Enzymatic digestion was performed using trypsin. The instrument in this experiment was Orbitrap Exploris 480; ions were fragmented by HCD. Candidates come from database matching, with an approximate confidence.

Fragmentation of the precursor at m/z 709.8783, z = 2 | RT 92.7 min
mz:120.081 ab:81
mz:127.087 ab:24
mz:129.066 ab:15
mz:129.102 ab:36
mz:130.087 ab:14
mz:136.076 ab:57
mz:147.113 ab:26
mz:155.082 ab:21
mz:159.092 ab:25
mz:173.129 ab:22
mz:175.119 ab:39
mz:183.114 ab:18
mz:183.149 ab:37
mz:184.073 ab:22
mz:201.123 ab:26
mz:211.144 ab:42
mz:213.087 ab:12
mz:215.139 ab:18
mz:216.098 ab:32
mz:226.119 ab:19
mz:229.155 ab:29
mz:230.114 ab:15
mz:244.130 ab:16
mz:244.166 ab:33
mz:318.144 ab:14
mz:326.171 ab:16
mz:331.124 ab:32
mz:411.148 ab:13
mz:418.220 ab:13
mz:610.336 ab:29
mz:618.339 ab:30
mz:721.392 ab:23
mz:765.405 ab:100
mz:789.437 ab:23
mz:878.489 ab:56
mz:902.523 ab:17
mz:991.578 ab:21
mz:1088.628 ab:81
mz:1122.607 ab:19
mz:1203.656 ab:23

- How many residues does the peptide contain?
  Its length is 12 residues.

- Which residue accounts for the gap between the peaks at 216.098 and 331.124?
  The two peaks differ by 115.026; this matches aspartate (D), residue mass 115.027.

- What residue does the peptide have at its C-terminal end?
  R (arginine).

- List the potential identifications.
  TNDPLIFSLGWR (0.99)

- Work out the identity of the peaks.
    175.119 y1 +R
  418.220 y3 +GW
  618.339 y5 +SL
  765.405 y6 +F
  878.489 y7 +I
  991.578 y8 +L
  1088.628 y9 +P
  1203.656 y10 +D
  216.098 b2 +TN
  331.124 b3 +D
  411.148 b4-NH3
  173.129 int SL-CO
  183.114 int SL-H2O
  183.149 int PL-CO
  201.123 int SL
  211.144 int PL
  213.087 int DP
  326.171 int DPL
  120.081 immonium F
  159.092 immonium W

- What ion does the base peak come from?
  m/z 765.405 is y6: the last 6 residues (FSLGWR), charge 1+.

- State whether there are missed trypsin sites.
  Zero missed sites.

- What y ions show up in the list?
  y1, y3, y5, y6, y7, y8, y9 and y10.

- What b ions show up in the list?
  b2 and b3.